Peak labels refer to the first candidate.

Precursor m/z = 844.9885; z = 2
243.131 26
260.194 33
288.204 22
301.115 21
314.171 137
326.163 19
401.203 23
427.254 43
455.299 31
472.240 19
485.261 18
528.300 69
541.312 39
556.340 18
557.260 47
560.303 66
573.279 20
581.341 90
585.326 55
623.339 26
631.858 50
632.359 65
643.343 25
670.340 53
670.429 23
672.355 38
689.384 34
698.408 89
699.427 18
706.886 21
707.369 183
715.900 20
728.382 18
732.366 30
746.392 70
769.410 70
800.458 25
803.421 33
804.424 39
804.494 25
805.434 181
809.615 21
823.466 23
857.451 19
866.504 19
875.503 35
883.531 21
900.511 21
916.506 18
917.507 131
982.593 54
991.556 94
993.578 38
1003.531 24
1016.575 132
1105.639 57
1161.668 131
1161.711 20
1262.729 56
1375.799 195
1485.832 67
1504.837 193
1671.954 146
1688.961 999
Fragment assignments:
260.19	y(2)
560.30	y(5)
707.37	y(6)
991.56	y(8)
1161.67	y(10)
581.34	y(10) 2+
1262.73	y(11)
631.86	y(11) 2+
1375.80	y(12)
1504.84	y(13)
314.17	b(3)
427.25	b(4)
528.30	b(5)
585.33	b(6)
698.41	b(7)
883.53	b(8)
982.59	b(9)
623.34	y(11)-NH3 2+
800.46	y(14)-H2O 2+
866.50	b(8)-NH3
556.34	b(10)-H2O 2+
706.89	b(13)-NH3 2+
1688.96	prec
301.12	internal-GNE
401.20	internal-ELTG
455.30	internal-GLK[+57.0215]V
632.36	y(11) 2+ iso1
Peptide candidates:
1) ALELTGLK[+57.0215]VFGNEIK (0.90)
PTMs: carbamidomethylation on K8
Organism: Mus musculus

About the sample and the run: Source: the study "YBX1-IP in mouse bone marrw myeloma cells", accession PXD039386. Sample species: Mus musculus. Sample conditions: material: bone marrow myeloma cells; treatment: immunoprecipitation with anti-YBX1 antibody; extract: YBX1 immunoprecipitate, in-gel trypsin digest. The proteins had been digested by trypsin. Acquisition: CID on Q Exactive HF.